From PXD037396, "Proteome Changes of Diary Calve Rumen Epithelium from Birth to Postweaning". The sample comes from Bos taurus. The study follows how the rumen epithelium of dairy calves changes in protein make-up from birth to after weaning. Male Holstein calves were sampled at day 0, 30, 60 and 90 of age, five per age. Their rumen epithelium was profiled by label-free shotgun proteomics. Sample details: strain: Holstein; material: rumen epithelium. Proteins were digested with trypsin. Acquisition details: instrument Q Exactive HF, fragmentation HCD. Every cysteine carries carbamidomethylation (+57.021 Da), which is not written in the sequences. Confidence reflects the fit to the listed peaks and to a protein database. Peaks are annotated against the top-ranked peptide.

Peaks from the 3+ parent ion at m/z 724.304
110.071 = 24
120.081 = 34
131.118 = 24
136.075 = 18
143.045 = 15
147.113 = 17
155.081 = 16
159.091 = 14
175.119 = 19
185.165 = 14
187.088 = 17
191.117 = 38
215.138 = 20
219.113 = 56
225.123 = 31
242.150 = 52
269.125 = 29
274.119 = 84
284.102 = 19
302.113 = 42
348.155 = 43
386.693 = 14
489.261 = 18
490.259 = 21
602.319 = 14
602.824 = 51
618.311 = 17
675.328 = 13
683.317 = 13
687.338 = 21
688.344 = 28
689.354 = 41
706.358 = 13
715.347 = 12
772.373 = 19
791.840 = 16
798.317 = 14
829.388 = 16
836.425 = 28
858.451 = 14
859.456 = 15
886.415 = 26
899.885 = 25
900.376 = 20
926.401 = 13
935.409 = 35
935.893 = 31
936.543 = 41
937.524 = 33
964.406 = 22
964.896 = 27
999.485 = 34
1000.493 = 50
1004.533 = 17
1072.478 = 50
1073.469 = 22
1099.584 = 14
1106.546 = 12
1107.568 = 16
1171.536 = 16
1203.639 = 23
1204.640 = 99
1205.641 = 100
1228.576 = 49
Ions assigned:
| m/z | ion |
|---|---|
| 175.12 | y1 +R |
| 489.26 | y4 +WAG |
| 618.31 | y5 +E |
| 675.33 | y6 +G |
| 772.37 | y7 +P |
| 386.69 | y7++ |
| 829.39 | y8 +G |
| 886.42 | y9 +G |
| 1072.48 | y11 +GE |
| 1171.54 | y12 +V |
| 1228.58 | y13 +G |
| 683.32 | y14++ +H |
| 791.84 | y16++ +CG |
| 899.89 | y18++ +SE |
| 935.41 | y19++ +A |
| 302.11 | b2 +DW |
| 926.40 | y19-H2O++ |
| 284.10 | b2-H2O |
| 274.12 | a2 |
| 269.13 | int. GGPG |
| 110.07 | imm(H) |
| 159.09 | imm(W) |
Top hit: DWASECGHGVGEGGPGEWAGR
Conf.: near certain
Mods: only the fixed ones
Calculated mass: 2169.8923 Da
Explained intensity: 32%
Residues the ladder does not order: D1-W2, S4-E5, C6-G7, G11-E12, W18-G20
Another precursor seems to contribute: FAEVYFAQSQQK, 2+, precursor 723.35. Ions: y1 147.11, b2 219.11, b3 348.16, y4 490.26, y6 689.35, y7 836.43, y8 999.49